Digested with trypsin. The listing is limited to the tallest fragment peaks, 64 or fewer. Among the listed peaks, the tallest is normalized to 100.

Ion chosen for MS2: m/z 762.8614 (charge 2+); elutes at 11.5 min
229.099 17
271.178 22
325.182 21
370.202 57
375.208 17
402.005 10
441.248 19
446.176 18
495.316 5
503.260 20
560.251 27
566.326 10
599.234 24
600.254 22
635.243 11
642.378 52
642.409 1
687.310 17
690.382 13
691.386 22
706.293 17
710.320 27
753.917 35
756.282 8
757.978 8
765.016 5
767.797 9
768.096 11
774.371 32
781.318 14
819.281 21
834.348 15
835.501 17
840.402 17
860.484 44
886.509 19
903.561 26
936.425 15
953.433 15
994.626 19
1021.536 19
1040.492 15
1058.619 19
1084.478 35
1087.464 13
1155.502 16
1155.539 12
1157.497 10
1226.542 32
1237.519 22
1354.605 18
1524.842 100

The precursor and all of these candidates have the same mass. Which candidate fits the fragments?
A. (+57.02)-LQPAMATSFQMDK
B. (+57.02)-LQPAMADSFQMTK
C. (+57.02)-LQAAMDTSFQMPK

C, sequence (+57.02)-LQAAMDTSFQMPK. Matches (b and y ions) = 2 for A, 2 for B and 10 for C.

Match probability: 90%
Annotated peaks: a2 at 271.178 | b3 at 370.202 | y3 at 375.208 | b4 at 441.248 | y4 at 503.260 | b6 at 687.310 | y8-NH3 at 936.425 | y8 at 953.433 | y9 at 1084.478 | y10 at 1155.502 | y11 at 1226.542 | y12 at 1354.605